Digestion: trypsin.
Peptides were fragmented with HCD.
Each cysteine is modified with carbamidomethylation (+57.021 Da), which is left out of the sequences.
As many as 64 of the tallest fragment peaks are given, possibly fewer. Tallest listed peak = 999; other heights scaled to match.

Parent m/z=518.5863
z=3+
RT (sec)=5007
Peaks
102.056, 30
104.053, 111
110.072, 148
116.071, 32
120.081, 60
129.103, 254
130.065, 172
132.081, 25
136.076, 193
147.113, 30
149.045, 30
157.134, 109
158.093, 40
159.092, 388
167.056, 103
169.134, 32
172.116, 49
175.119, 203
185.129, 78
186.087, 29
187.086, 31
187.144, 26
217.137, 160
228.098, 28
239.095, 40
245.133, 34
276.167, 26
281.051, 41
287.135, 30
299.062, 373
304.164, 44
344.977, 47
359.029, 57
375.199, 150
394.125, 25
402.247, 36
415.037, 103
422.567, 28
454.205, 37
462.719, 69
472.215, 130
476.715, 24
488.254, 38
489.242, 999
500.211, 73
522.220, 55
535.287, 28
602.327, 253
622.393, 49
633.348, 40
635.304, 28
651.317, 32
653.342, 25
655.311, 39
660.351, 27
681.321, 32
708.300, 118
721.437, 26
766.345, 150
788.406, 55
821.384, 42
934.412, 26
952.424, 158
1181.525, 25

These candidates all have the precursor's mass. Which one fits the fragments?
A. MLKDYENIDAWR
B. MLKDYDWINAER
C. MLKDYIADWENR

Candidate B, MLKDYDWINAER.

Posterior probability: 0.99
Fragment assignments: 102.056 is immonium E | 104.053 is immonium M | 136.076 is immonium Y | 158.093 is y1-NH3 | 159.092 is immonium W | 175.119 is y1 | 186.087 is NA internal | 217.137 is a2 | 245.133 is b2 | 287.135 is y2-NH3 | 304.164 is y2 | 375.199 is y3 | 394.125 is DYD internal | 472.215 is y4-NH3 | 476.715 is b7^2 | 488.254 is b4 | 489.242 is y4 | 522.220 is KDYD internal | 602.327 is y5 | 651.317 is b5 | 655.311 is y10^2 | 681.321 is b11-H2O^2 | 766.345 is b6 | 788.406 is y6 | 934.412 is b7-H2O | 952.424 is b7 | 1181.525 is y9